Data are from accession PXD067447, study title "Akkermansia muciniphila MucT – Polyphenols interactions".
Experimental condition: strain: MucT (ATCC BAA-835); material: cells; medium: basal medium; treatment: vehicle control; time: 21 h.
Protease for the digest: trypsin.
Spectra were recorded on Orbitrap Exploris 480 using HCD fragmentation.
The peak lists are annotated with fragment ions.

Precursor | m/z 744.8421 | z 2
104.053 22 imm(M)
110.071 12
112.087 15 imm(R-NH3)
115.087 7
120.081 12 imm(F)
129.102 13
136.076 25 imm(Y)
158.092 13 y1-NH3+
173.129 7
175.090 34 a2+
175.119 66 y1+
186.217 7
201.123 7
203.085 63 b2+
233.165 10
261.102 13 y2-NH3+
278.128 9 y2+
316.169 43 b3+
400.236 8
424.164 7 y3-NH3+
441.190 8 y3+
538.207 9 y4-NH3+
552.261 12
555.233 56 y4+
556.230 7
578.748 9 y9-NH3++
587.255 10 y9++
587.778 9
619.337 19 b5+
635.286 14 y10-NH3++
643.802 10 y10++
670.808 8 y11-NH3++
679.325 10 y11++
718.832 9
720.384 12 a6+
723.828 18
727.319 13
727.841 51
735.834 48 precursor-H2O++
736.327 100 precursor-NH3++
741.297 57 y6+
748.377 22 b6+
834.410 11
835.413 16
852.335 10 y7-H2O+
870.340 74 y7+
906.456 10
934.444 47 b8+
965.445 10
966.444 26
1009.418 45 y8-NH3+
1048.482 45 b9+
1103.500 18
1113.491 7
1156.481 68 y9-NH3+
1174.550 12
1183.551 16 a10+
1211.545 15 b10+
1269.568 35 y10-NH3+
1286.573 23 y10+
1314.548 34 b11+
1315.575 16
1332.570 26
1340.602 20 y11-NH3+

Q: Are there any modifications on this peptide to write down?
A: None to report.

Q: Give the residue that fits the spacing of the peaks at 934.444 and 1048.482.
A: Subtraction gives 114.038, which matches the residue mass of asparagine (N) (114.043).

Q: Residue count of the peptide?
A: Number of residues: 12.

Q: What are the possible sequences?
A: MALFREGENYCR
Estimated confidence: 0.99